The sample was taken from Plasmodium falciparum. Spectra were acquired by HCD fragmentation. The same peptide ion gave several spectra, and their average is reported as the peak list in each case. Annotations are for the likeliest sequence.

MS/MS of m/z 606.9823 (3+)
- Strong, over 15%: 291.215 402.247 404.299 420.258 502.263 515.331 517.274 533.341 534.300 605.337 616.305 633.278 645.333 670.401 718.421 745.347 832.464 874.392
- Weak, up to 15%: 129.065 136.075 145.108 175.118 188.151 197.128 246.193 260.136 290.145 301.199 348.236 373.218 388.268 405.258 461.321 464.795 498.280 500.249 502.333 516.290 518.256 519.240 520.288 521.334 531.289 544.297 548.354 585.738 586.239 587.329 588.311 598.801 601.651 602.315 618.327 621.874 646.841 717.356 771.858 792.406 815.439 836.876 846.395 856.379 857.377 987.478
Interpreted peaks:
y3 534.300
y4 605.337
y1 291.215
b6 874.392
b5 745.347
b4 616.305
b3 502.263
y2-H2O 402.247
y2 420.258
y3-NH3 517.274
y5 718.421
y6 832.464
whole tag 145.108
y4-NH3 588.311
b2 373.218
b7 987.478
b1 260.136
a5 717.356
y6-NH3 815.439
y9^2 602.315
y3-H2O 516.290
b6-H2O 856.379
y4-H2O 587.329
a6 846.395
Leading candidate: (+144.10)-DIENEELNLANEK(+144.10) (confidence 0.99)
Cleavages seen: 12 of 12
Residues the ladder does not order: none